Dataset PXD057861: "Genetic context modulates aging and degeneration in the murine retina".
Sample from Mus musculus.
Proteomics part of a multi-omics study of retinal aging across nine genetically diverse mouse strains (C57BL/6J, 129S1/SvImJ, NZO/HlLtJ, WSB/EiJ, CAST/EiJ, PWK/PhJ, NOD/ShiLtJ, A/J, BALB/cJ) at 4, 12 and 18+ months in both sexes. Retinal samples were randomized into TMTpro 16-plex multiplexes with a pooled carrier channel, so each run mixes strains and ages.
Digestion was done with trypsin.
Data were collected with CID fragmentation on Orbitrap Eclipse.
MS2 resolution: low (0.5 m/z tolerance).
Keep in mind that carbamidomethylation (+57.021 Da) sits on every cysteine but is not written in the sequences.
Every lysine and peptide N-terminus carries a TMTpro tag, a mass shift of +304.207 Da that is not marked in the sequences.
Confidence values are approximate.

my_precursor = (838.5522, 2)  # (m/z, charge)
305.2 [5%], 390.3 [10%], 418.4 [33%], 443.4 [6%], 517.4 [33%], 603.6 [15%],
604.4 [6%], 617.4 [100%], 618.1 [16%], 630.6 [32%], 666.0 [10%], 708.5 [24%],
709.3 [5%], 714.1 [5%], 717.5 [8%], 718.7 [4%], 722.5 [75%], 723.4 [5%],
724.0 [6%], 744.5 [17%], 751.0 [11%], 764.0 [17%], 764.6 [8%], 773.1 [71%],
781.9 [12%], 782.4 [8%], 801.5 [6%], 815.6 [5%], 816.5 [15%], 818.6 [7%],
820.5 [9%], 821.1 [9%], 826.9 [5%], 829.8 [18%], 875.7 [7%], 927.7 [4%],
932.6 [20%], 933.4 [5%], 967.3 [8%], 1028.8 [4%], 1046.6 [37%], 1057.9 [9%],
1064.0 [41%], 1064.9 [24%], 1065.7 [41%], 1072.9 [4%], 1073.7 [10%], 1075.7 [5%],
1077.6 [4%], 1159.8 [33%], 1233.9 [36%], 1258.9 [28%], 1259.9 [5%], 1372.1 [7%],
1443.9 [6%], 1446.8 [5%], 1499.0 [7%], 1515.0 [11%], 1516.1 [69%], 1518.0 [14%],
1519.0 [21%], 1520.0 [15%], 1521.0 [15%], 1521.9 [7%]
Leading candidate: LVINGKPITI (99%)
Mods: only the fixed ones
Molecular formula: C66[13C]14H140N14[15N]4O19
Theoretical neutral mass: 1675.0893 Da
Precursor mass error: +0.3 ppm
Matched intensity: 53%
Bonds covered: 9 of 9
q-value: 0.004
Observed mass: 1675.090 Da
Specificity: one end was not made by the enzyme
Residues whose order the peaks leave open: none
Peak identities: 390.3: a1, 418.4: b1, 443.4: y4, 517.4: b2, 617.4: b6 2+, 630.6: b3, 666.0: b7 2+, 722.5: b8 2+, 744.5: b4, 773.1: b9 2+, 801.5: b5, 829.8: p-H2O 2+, 875.7: y5, 932.6: y6, 933.4: y6 13C, 1028.8: y7-H2O, 1046.6: y7, 1159.8: y8, 1233.9: b6, 1258.9: y9, 1259.9: y9 13C, 1443.9: b8